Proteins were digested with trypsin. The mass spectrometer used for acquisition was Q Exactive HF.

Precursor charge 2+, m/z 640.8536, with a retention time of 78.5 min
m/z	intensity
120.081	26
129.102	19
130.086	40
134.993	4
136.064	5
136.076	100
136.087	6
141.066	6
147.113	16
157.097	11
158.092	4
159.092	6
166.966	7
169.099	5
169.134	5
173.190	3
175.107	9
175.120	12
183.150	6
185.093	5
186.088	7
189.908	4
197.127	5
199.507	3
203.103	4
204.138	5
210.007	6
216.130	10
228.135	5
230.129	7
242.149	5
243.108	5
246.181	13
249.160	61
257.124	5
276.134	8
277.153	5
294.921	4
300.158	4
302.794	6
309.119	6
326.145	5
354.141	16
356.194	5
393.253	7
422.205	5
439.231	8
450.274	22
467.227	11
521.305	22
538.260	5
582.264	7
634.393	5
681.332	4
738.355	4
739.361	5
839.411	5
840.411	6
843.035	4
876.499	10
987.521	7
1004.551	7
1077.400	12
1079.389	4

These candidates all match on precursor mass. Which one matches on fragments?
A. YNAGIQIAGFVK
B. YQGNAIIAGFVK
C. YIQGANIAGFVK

Best fit: C

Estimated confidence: very high
Assigned peaks:
120.081 → immonium F
129.102 → y1-18
130.086 → y1-17
136.076 → immonium Y
147.113 → y1
158.092 → QG-28 internal
186.088 → QG internal
228.135 → NI internal
242.149 → IQ internal
243.108 → GAN internal
246.181 → y2
249.160 → a2
257.124 → QGA internal
276.134 → AGF internal
277.153 → b2
356.194 → GANI internal
393.253 → y3
450.274 → y4
521.305 → y5
634.393 → y6
876.499 → y9
987.521 → y10-17
1004.551 → y10